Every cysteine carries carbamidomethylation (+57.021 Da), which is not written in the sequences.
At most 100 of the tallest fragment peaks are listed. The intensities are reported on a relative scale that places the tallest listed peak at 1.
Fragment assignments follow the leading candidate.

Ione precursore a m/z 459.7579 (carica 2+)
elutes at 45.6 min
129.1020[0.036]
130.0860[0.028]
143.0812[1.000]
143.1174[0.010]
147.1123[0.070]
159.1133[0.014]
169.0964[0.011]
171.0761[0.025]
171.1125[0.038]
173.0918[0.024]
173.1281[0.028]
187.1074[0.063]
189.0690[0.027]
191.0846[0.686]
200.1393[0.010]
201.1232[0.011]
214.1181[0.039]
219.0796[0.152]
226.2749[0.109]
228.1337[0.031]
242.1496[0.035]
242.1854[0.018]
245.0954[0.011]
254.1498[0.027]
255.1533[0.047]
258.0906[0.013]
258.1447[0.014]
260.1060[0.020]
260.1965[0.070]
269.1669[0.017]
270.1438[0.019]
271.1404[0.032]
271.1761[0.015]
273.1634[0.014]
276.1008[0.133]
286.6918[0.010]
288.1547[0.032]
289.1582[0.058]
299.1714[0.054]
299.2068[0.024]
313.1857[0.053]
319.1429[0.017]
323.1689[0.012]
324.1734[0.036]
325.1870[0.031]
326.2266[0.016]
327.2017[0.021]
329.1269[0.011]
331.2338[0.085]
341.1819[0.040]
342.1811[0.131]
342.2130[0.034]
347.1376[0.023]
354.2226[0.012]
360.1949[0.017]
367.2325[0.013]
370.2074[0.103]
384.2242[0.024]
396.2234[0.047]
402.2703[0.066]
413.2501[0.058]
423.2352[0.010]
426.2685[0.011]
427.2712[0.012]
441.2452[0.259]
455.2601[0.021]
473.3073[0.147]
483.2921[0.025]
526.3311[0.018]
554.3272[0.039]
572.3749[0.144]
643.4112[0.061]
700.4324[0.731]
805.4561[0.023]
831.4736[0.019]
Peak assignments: 147.1123 y1 +K, 260.1965 y2 +I, 331.2338 y3 +A, 402.2703 y4 +A, 473.3073 y5 +A, 572.3749 y6 +V, 286.6918 y6 2+, 643.4112 y7 +A, 700.4324 y8 +G, 831.4736 y9 +M, 219.0796 b2 +SM, 276.1008 b3 +G, 347.1376 b4 +A, 129.1020 y1-H2O, 130.0860 y1-NH3, 242.1854 y2-H2O, 258.0906 b3-H2O, 329.1269 b4-H2O, 191.0846 a2, 319.1429 a4, 143.0812 internal AA, 143.1174 internal AV-CO, 171.1125 internal AV, 189.0690 internal MG, 214.1181 internal AAA, 228.1337 internal GAV, 242.1496 internal AVA, 260.1060 internal MGA, 299.1714 internal GAVA, 313.1857 internal AVAA, 327.2017 internal AAAI
Match: SMGAVAAAIK - 0.99
Intensity explained: 71% | Cleavages seen: 9 of 9 | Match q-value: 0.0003 | Protein match: isoleucine--tRNA ligase (CHLRE_16g651750v5, A8J9F3) | Residues: 928-937 | Species: Chlamydomonas reinhardtii | Precursor neutral mass: 917.501 Da | Order not fixed by the main ion series: none

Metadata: Organisms in this study: Synechocystis sp. PCC 6803 and Chlamydomonas reinhardtii. Sample details: extract: co-immunoprecipitation eluate, in-gel trypsin digest. Enzyme used for proteolysis: trypsin. Ion dissociation was performed by HCD.